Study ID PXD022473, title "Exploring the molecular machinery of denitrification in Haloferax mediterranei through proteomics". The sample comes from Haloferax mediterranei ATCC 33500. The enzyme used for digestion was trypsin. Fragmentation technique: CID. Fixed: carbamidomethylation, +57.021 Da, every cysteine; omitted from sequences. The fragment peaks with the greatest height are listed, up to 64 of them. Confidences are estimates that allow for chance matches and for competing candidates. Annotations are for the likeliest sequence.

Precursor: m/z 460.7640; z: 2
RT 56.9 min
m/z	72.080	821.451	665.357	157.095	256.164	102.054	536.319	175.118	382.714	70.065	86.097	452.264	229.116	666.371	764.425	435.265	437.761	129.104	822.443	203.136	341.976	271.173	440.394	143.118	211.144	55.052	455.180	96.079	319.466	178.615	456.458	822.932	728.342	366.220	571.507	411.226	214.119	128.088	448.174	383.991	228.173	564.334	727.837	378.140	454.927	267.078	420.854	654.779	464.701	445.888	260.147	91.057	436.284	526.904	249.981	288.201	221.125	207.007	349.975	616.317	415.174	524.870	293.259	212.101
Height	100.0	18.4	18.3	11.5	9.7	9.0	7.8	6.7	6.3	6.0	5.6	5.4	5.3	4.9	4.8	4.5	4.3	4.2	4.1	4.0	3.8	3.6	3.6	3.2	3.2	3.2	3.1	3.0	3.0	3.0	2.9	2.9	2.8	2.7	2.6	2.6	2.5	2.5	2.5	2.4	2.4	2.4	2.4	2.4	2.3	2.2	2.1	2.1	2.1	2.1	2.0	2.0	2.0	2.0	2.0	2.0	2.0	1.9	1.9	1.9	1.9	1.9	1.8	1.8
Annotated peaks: y1 175.118, y2 288.201, y3 435.265, y4 536.319, y5 665.357, y6 764.425, y6++ 382.714, y7 821.451, y7++ 411.226, b2 157.095, b3 256.164, y2-NH3 271.173, y4-NH3++ 260.147, a2 129.104, internal VE 229.116, imm. V 72.080, imm. L/I 86.097, imm. E 102.054
Suggested sequence: VGVETFIR [very strong]
Calculated mass: 919.5127 Da
Precursor mass error: +0.8 ppm
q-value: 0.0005
Protein match: Nucleoside phosphorylase (udp, I3R7U7)
Residues: 80-87
Organism: Haloferax mediterranei
Precursor neutral mass: 919.513 Da
Stretches of unproven order: none